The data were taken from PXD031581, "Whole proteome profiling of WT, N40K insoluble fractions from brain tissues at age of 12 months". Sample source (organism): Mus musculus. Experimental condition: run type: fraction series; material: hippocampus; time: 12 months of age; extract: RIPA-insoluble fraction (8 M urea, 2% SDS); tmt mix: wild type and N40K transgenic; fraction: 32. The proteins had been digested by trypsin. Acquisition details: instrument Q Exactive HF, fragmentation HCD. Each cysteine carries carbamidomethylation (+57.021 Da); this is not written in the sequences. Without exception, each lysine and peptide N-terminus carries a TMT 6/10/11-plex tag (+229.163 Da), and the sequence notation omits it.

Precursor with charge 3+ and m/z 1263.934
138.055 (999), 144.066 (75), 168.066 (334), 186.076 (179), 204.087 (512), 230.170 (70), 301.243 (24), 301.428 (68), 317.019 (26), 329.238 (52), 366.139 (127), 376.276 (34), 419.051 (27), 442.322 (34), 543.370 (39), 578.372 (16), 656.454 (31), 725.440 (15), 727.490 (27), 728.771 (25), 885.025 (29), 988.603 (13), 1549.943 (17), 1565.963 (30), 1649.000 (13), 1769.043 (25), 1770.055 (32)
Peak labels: 138.055 HexNAc fragment | 144.066 HexNAc fragment | 168.066 HexNAc-2H2O | 186.076 HexNAc-H2O | 204.087 HexNAc | 230.170 intact tag | 301.243 a1 | 329.238 b1 | 366.139 HexHexNAc | 376.276 y1 | 442.322 b2 | 543.370 b3 | 578.372 y3 | 656.454 b4 | 725.440 y4 | 727.490 b5 | 885.025 Y1 2+ | 988.603 b7 | 1565.963 Y0 | 1769.043 Y1 | 1770.055 Y1 M+1
Best match: VLTLANFTTK carrying about 2223 Da of N-glycan of unsettled composition, taking the precursor as the M+1 isotope peak [fairly confident, 90%]
Precursor neutral mass: 3788.780 Da